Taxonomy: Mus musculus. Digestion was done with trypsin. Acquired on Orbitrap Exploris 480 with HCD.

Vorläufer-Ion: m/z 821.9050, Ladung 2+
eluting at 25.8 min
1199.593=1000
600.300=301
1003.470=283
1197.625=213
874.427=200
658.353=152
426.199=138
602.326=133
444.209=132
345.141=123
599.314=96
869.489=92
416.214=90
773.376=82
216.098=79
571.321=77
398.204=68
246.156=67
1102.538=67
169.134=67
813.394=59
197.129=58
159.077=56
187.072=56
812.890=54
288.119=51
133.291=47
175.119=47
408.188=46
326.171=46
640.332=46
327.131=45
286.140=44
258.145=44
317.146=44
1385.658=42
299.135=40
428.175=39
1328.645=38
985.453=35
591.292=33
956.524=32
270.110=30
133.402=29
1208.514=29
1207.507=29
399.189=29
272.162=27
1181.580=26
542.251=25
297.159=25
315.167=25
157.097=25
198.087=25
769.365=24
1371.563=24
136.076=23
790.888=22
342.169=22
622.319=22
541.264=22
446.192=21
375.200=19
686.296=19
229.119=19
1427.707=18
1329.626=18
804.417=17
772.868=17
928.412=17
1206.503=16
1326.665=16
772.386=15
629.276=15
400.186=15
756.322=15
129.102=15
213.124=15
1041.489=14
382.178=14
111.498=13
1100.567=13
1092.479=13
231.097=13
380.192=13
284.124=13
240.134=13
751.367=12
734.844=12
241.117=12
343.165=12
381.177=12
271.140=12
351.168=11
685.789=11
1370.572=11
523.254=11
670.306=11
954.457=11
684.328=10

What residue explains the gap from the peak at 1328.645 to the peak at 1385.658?
Measured gap 57.013 versus residue mass 57.021: a match to glycine (G).

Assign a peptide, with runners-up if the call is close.
VGTGEPVETDSPVEAR
P(correct): 99%

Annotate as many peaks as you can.
129.102: a2
157.097: b2
159.077: GT internal
169.134: PV-CO internal
175.119: y1
187.072: GE internal
197.129: PV internal
198.087: GTG-H2O internal
216.098: GTG internal
229.119: VE internal
231.097: ET internal
240.134: b3-H2O
246.156: y2
258.145: b3
270.110: TGE-H2O internal
284.124: GEP internal
288.119: TGE internal
297.159: b4-H2O
315.167: b4
326.171: EPV internal
345.141: GTGE internal
375.200: y3
399.189: DSPV internal
416.214: a5
426.199: b5-H2O
444.209: b5
523.254: b6-H2O
541.264: b6
571.321: y5
591.292: y11-H2O^2
600.300: y11^2
622.319: b7-H2O
629.276: PVETDS internal
640.332: b7
658.353: y6
684.328: y13-H2O^2
734.844: y14-H2O^2
751.367: b8-H2O
773.376: y7
812.890: precursor-H2O^2
813.394: precursor-NH3^2
874.427: y8
985.453: b10
1003.470: y9
1102.538: y10
1181.580: y11-H2O
1199.593: y11
1328.645: y12
1385.658: y13